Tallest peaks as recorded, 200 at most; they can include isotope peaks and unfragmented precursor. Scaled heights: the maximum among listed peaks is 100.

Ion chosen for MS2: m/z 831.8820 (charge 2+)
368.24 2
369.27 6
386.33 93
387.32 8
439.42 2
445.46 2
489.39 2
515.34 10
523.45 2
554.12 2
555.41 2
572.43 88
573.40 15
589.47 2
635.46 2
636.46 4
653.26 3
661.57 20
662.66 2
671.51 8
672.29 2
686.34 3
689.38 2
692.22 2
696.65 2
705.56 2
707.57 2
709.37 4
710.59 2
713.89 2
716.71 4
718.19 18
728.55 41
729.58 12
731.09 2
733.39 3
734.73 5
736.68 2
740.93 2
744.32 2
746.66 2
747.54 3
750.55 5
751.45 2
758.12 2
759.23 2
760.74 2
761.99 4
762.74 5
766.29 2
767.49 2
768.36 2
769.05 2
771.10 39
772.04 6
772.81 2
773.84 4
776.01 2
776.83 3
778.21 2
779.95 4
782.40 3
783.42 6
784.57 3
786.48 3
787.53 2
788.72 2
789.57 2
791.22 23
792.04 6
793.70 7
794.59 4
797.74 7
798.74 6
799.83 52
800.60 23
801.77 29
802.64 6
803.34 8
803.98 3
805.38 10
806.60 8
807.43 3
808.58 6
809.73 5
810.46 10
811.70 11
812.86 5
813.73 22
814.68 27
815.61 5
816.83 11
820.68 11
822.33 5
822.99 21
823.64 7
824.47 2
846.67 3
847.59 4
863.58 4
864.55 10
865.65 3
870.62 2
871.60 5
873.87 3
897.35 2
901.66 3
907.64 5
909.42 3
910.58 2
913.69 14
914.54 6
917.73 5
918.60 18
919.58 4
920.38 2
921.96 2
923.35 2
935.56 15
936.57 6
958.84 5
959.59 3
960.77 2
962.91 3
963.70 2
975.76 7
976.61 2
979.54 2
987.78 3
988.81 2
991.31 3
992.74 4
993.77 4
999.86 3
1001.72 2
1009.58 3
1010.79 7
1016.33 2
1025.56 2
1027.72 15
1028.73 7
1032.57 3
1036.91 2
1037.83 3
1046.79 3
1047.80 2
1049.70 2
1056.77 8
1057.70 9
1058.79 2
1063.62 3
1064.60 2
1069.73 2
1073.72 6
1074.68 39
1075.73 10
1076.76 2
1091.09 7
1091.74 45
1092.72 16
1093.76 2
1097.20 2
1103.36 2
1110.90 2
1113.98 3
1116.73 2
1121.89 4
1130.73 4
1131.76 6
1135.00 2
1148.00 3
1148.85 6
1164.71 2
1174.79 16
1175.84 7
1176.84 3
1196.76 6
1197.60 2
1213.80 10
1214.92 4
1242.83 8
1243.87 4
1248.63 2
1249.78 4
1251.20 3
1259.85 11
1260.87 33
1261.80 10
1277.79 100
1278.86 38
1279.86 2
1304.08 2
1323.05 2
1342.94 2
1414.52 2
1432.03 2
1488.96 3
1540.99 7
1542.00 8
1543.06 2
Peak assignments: y4 (386.33), y5 +E (515.34), y6 +G (572.43), y7 +V (671.51), y8 +G (728.55), y9 +A (799.83), y10 +N (913.69), y11 +N (1027.72), y12 +M(ox) (1174.79), y13²⁺ +M(ox) (661.57), y14²⁺ +I (718.19), b4 (489.39), b5 +M(ox) (636.46), b6 +N (750.55), b7 +N (864.55), b8 +A (935.56), b10 +GV (1091.74), b12 +GE (1277.79), y6-NH3 (555.41), b7-NH3 (847.59), b8-NH3 (918.60), b10-H2O (1073.72), b10-NH3 (1074.68), b11-H2O (1130.73), b12-H2O (1259.85), parent-H2O²⁺ (822.99), y4 iso1 (387.32), y6 iso1 (573.40), y8 iso1 (729.58), b6 iso1 (751.45), b7 iso1 (865.65), y10 iso1 (914.54), b8-NH3 iso1 (919.58), b8 iso1 (936.57), y11 iso1 (1028.73), b10-NH3 iso1 (1075.73), b10 iso1 (1092.72), y12 iso1 (1175.84), b12 iso1 (1278.86)
Ranked matches:
* LDIM(ox)M(ox)NNAGVGEPGGR (confidence 99%)
Modifications: oxidation on M4 and oxidation on M5; Theoretical neutral mass: 1661.7501 Da; Precursor mass error: -0.4 ppm; Bonds covered: 11 of 15; Observed mass: 1661.749 Da; Residues the ladder does not order: L1-D2, P13-R16

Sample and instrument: The sample derives from Selaginella moellendorffii. The sample: run type: fraction series; material: green tissue; extract: native protein extract, size exclusion chromatography; fraction: SEC fraction 23. Digested with trypsin. The experiment used Orbitrap Fusion Lumos as its mass spectrometer. Fragment m/z values are accurate only to about 0.5.